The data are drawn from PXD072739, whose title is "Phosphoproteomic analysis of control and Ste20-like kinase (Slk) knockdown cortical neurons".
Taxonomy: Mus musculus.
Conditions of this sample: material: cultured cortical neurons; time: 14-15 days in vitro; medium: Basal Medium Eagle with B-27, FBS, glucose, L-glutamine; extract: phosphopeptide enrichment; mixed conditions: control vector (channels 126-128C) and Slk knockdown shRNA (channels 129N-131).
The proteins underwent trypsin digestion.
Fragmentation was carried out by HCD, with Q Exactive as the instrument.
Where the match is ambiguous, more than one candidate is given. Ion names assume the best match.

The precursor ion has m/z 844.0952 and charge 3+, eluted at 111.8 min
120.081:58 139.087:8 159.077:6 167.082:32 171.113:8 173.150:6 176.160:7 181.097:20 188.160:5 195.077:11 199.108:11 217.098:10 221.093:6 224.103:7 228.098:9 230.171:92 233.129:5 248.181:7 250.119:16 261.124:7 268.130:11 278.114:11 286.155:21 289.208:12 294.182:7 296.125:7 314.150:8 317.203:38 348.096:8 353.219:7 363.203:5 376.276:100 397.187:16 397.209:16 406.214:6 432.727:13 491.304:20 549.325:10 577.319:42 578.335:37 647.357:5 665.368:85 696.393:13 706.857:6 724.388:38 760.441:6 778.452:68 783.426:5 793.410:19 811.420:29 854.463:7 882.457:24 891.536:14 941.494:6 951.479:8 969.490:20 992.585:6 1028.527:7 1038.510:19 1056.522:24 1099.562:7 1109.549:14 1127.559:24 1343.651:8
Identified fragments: 376.276 = y1, 491.304 = y2, 578.335 = y3, 665.368 = y4, 778.452 = y5, 891.536 = y6, 992.585 = y7, 317.203 = b1, 577.319 = b3, 724.388 = b4, 811.420 = b5, 882.457 = b6, 969.490 = b7, 1056.522 = b8, 1127.559 = b9, 647.357 = y4-H2O, 760.441 = y5-H2O, 793.410 = b5-H2O, 951.479 = b7-H2O, 1038.510 = b8-H2O, 1109.549 = b9-H2O, 1343.651 = b11-H3PO4, 289.208 = a1, 549.325 = a3, 696.393 = a4, 783.426 = a5, 854.463 = a6, 941.494 = a7, 1028.527 = a8, 1099.562 = a9, 159.077 = int(SA), 171.113 = int(PT-CO), 181.097 = int(PT-H2O), 199.108 = int(PT), 233.129 = int(PY-CO), 261.124 = int(PY), 120.081 = immonium F, 230.171 = intact tag
Match: (tmt)-SPYFSASSAFS(ph)PTILSSDK(tmt)
Confidence: 98%
Matched intensity: 78%
Bond coverage: 15 of 18
From protein: Kinesin-like protein KIF21A (Kif21a, Q9QXL2)
Protein's organism: Mus musculus
Residues the ladder does not order: P2-Y3, F10-P12